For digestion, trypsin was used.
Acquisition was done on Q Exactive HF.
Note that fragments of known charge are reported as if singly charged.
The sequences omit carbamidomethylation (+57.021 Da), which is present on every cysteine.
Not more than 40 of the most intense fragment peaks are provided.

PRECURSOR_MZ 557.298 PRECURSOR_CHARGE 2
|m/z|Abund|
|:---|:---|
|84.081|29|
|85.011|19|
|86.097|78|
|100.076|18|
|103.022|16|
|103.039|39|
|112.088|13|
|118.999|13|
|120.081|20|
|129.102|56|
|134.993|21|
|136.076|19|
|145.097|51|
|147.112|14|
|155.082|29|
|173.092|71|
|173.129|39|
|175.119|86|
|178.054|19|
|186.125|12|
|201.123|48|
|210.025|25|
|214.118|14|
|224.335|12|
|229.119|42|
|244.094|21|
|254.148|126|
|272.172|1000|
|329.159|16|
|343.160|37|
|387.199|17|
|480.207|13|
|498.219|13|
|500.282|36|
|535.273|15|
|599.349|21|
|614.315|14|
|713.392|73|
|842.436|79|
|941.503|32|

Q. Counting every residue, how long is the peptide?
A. The peptide is 10 residues long.

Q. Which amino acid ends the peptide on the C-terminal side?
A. R, that is, arginine.

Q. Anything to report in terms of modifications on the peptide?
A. Negative.

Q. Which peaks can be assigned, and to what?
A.
ion	m/z
y1 +R	175.119
y2 +P	272.172
y3 +D	387.199
y4 +L	500.282
y5 +V	599.349
y6 +N	713.392
y8 +VE	941.503
b2 +AT	173.092
b6	614.315
b8 +LD	842.436
b2-H2O	155.082
b3-H2O	254.148
b5-NH3	498.219
a2	145.097
TV-CO internal	173.129
NV-CO internal	186.125
TV internal	201.123
NV internal	214.118
VE internal	229.119
EN internal	244.094
VEN internal	343.160
Imm-L/I	86.097
Imm-R-NH3	112.088

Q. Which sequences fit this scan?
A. ATVENVLDPR [confident, 99%]